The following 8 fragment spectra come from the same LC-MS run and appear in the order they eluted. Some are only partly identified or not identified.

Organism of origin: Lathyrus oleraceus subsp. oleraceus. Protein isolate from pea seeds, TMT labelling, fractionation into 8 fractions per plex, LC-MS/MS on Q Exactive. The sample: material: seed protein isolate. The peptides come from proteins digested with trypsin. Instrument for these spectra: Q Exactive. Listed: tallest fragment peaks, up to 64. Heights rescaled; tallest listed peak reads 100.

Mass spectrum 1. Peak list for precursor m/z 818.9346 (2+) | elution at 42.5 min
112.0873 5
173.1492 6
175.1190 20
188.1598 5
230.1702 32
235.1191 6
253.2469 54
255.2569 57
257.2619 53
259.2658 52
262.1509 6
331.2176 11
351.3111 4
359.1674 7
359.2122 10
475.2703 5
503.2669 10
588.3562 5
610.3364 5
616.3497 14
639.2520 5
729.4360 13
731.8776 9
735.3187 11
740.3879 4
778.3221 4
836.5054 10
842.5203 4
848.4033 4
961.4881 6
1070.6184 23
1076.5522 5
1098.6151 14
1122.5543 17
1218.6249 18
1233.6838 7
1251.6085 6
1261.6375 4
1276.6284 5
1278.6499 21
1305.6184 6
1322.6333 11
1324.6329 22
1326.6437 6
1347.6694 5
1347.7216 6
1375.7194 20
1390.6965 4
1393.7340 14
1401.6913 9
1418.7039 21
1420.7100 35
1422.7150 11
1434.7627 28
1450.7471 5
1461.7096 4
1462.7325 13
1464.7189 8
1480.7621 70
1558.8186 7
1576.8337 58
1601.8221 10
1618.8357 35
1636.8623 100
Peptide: unassigned

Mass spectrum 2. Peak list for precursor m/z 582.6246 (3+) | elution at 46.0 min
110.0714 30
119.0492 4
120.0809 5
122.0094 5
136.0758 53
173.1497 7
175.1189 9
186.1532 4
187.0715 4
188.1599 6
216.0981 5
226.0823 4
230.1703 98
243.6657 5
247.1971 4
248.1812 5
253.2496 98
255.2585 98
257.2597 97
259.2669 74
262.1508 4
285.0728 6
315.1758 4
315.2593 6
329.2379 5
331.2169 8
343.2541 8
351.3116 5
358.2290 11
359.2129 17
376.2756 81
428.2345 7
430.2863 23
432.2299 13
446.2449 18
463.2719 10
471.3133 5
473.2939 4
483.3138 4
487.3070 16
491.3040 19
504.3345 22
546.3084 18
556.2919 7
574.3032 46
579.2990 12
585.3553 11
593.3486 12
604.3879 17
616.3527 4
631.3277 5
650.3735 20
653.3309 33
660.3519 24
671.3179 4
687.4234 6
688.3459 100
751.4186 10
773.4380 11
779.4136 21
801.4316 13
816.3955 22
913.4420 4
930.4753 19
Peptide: [+229.1629]-ESQNLEYC[+45.9877]QK[+229.1629] (90%)
From protein: MD-2-related lipid-recognition domain-containing protein (KIW84_020799, A0A9D4Y7C8)
Annotation:
* 376.2756 = y1 +K[+229.1629]
* 504.3345 = y2 +Q
* 653.3309 = y3 +C[+45.9877]
* 816.3955 = y4 +Y
* 359.2129 = b1 +[+229.1629]-E
* 446.2449 = b2 +S
* 574.3032 = b3 +Q
* 688.3459 = b4 +N
* 801.4316 = b5 +L
* 930.4753 = b6 +E
* 487.3070 = y2-17
* 428.2345 = b2-18
* 556.2919 = b3-18
* 671.3179 = b4-17
* 913.4420 = b6-17
* 331.2169 = a1
* 546.3084 = a3
* 660.3519 = a4
* 773.4380 = a5
* 136.0758 = immonium Y
* 230.1703 = intact tag

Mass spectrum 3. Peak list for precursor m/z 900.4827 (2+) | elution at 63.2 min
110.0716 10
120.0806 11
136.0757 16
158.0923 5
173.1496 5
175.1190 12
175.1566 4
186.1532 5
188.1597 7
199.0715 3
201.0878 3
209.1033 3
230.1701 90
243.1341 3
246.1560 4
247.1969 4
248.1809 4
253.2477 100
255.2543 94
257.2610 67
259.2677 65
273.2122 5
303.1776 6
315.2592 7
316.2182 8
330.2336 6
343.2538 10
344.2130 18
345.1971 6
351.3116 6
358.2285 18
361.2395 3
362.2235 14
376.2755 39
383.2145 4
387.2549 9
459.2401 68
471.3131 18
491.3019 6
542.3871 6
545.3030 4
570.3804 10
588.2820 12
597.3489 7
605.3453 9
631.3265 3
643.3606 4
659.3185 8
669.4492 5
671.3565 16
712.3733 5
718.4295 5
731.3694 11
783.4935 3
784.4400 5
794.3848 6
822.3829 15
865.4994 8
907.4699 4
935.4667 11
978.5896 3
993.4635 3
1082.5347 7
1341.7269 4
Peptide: [TMT6plex]-NN[Deamidated]EAYLFINDK[TMT6plex] (90%) or [TMT6plex]-N[Deamidated]NEAYLFINDK[TMT6plex] (5%)
Too few site-determining ions to place the modification firmly.
Precursor error: +0.1 ppm
Annotation (top candidate):
* 376.2755 = y1 +K[TMT6plex]
* 491.3019 = y2 +D
* 605.3453 = y3 +N
* 718.4295 = y4 +I
* 865.4994 = y5 +F
* 978.5896 = y6 +L
* 1341.7269 = y9 +EAY
* 344.2130 = b1 +[TMT6plex]-N
* 459.2401 = b2 +N[Deamidated]
* 588.2820 = b3 +E
* 659.3185 = b4 +A
* 822.3829 = b5 +Y
* 935.4667 = b6 +L
* 1082.5347 = b7 +F
* 316.2182 = a1
* 631.3265 = a4
* 794.3848 = a5
* 907.4699 = a6
* 120.0806 = immonium F
* 136.0757 = immonium Y
* 230.1701 = intact tag

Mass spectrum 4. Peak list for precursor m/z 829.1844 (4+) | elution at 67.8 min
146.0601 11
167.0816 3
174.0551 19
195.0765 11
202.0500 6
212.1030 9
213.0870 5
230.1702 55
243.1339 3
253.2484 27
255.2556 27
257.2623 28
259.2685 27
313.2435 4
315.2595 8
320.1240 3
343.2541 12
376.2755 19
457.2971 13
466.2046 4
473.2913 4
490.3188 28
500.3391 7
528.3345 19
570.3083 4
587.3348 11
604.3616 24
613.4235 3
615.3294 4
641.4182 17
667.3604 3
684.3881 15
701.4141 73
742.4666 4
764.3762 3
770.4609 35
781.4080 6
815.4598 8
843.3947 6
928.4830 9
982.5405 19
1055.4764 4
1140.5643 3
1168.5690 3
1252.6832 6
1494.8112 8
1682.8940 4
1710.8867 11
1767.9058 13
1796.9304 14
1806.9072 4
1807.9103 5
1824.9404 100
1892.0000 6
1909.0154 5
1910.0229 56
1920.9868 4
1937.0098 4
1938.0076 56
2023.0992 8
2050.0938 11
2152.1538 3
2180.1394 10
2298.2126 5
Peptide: [TMT6plex]-LNALEPDNRIESEGGLIETW[Dioxidation]NPNNK[TMT6plex] (85%)
Precursor error: +2.8 ppm; From protein: Legumin A2 (LEGA2, P15838)
Annotation:
* 376.2755 = y1 +K[TMT6plex]
* 490.3188 = y2 +N
* 604.3616 = y3 +N
* 701.4141 = y4 +P
* 815.4598 = y5 +N
* 343.2541 = b1 +[TMT6plex]-L
* 457.2971 = b2 +N
* 528.3345 = b3 +A
* 641.4182 = b4 +L
* 770.4609 = b5 +E
* 982.5405 = b7 +PD
* 1252.6832 = b9 +NR
* 1494.8112 = b11 +IE
* 1710.8867 = b13 +SE
* 1767.9058 = b14 +G
* 1824.9404 = b15 +G
* 1938.0076 = b16 +L
* 2180.1394 = b18 +IE
* 473.2913 = y2-17
* 587.3348 = y3-17
* 684.3881 = y4-17
* 1806.9072 = b15-18
* 1807.9103 = b15-17
* 1920.9868 = b16-17
* 315.2595 = a1
* 500.3391 = a3
* 613.4235 = a4
* 742.4666 = a5
* 1682.8940 = a13
* 1796.9304 = a15
* 1910.0229 = a16
* 2152.1538 = a18
* 212.1030 = internal-NP
* 213.0870 = internal-PD
* 243.1339 = internal-LE
* 320.1240 = internal-TW[Dioxidation]
* 230.1702 = intact tag

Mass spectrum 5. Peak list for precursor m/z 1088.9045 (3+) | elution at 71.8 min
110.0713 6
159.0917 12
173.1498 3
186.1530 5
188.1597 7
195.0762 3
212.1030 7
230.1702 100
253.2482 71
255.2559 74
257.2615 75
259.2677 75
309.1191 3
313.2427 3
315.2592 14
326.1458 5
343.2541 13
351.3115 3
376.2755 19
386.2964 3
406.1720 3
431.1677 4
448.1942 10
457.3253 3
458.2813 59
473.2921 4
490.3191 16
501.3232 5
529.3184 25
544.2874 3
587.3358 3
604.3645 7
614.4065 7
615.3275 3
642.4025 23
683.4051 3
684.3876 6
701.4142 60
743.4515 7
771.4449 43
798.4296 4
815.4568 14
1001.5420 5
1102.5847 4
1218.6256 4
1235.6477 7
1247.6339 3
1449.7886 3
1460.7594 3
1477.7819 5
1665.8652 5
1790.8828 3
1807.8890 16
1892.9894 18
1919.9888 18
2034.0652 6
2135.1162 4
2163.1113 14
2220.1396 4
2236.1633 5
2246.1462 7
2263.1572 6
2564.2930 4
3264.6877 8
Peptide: [TMT6plex]-LDALEPD[Dehydrated]NRIESEGGLIETWNPNNK[TMT6plex] (85%)
Precursor error: +2.7 ppm
Annotation:
* 376.2755 = y1 +K[TMT6plex]
* 490.3191 = y2 +N
* 604.3645 = y3 +N
* 701.4142 = y4 +P
* 815.4568 = y5 +N
* 1001.5420 = y6 +W
* 1102.5847 = y7 +T
* 1247.6339 = y20^2
* 343.2541 = b1 +[TMT6plex]-L
* 458.2813 = b2 +D
* 529.3184 = b3 +A
* 642.4025 = b4 +L
* 771.4449 = b5 +E
* 1235.6477 = b9
* 1477.7819 = b11 +IE
* 1807.8890 = b15
* 2034.0652 = b17 +LI
* 2163.1113 = b18 +E
* 2564.2930 = b21 +TWN
* 473.2921 = y2-17
* 587.3358 = y3-17
* 683.4051 = y4-18
* 684.3876 = y4-17
* 798.4296 = y5-17
* 1218.6256 = b9-17
* 1460.7594 = b11-17
* 1790.8828 = b15-17
* 2246.1462 = b19-18
* 315.2592 = a1
* 501.3232 = a3
* 614.4065 = a4
* 743.4515 = a5
* 1449.7886 = a11
* 2135.1162 = a18
* 3264.6877 = precursor
* 195.0762 = internal-PD[Dehydrated]
* 212.1030 = internal-NP
* 309.1191 = internal-PD[Dehydrated]N
* 326.1458 = internal-NPN
* 159.0917 = immonium W
* 230.1702 = intact tag

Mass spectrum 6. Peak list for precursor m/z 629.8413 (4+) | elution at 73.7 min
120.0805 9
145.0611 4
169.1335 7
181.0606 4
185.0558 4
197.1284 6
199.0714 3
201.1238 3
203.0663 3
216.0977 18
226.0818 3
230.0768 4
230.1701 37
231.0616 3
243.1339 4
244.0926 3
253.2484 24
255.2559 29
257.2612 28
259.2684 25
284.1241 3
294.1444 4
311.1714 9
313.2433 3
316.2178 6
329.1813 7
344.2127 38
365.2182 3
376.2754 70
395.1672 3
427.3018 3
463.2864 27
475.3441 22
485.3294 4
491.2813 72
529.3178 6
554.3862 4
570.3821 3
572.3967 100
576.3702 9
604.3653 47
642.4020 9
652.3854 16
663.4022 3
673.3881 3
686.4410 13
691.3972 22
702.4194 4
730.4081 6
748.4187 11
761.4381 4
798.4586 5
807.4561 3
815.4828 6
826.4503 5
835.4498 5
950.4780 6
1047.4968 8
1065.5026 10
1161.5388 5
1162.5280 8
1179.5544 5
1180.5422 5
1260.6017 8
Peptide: unknown

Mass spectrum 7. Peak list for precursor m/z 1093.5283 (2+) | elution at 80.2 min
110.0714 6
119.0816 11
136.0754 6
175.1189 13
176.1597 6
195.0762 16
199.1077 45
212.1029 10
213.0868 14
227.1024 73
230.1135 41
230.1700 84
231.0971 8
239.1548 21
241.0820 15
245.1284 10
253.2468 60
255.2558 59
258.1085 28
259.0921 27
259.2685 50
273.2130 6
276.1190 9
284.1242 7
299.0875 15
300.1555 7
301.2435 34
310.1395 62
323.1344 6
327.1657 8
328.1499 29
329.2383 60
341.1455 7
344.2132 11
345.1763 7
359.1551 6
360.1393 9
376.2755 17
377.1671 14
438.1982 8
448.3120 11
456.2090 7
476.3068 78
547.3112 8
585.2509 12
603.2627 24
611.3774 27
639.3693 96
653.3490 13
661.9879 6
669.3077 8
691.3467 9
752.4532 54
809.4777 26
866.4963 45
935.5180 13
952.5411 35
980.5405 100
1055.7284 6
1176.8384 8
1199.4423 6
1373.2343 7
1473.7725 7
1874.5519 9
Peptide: [TMT6plex]-VFYLGGNPETEFPETQE (99%)
Precursor error: +0.1 ppm; Peptide ends: one end was not made by the enzyme
Annotation:
* 276.1190 = y2 +QE
* 377.1671 = y3 +T
* 603.2627 = y5 +PE
* 329.2383 = b1 +[TMT6plex]-V
* 476.3068 = b2 +F
* 639.3693 = b3 +Y
* 752.4532 = b4 +L
* 809.4777 = b5 +G
* 866.4963 = b6 +G
* 980.5405 = b7 +N
* 258.1085 = y2-18
* 259.0921 = y2-17
* 359.1551 = y3-18
* 360.1393 = y3-17
* 585.2509 = y5-18
* 301.2435 = a1
* 448.3120 = a2
* 611.3774 = a3
* 952.5411 = a7
* 199.1077 = internal-PE-28
* 212.1029 = internal-NP
* 213.0868 = internal-ET-18
* 227.1024 = internal-PE
* 230.1135 = internal-TQ
* 231.0971 = internal-ET
* 245.1284 = internal-FP
* 310.1395 = internal-PET-18
* 323.1344 = internal-NPE-18
* 328.1499 = internal-PET
* 341.1455 = internal-NPE
* 456.2090 = internal-PETQ
* 136.0754 = immonium Y
* 230.1700 = intact tag

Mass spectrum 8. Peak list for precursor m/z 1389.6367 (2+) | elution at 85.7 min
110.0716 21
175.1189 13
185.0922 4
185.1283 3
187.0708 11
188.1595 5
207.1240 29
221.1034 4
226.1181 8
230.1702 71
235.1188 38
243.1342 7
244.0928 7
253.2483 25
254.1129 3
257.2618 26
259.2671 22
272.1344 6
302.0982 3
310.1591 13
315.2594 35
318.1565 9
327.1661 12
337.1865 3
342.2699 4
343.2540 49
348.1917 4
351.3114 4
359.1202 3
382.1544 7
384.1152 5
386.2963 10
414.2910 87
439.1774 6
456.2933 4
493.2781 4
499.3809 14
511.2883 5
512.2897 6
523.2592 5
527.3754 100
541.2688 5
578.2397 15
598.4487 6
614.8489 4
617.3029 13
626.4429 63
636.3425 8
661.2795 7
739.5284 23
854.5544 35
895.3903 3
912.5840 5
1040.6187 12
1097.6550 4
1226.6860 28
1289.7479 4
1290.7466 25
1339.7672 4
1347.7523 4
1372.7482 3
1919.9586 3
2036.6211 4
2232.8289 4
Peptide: [+229.1629]-IALVIDGEGELEM[+15.9949]AC[+45.9877]PHMPSSSSN (80%) or [+229.1629]-IALVIDGEGELEMAC[+45.9877]PHM[+15.9949]PSSSSN (5%)
Too few site-determining ions to place the modification firmly.
From protein: p54 protein (p54, O49927)
Annotation (top candidate):
* 578.2397 = y6
* 343.2540 = b1 +[+229.1629]-I
* 414.2910 = b2 +A
* 527.3754 = b3 +L
* 626.4429 = b4 +V
* 739.5284 = b5 +I
* 854.5544 = b6 +D
* 1040.6187 = b8 +GE
* 1226.6860 = b10 +GE
* 1339.7672 = b11 +L
* 315.2594 = a1
* 386.2963 = a2
* 499.3809 = a3
* 598.4487 = a4
* 185.0922 = internal-PS
* 185.1283 = internal-AL
* 187.0708 = internal-GE
* 207.1240 = internal-PH-28
* 235.1188 = internal-PH
* 243.1342 = internal-EL
* 244.0928 = internal-GEG
* 302.0982 = internal-DGE
* 359.1202 = internal-DGEG
* 384.1152 = internal-C[+45.9877]PH
* 110.0716 = immonium H
* 230.1702 = intact tag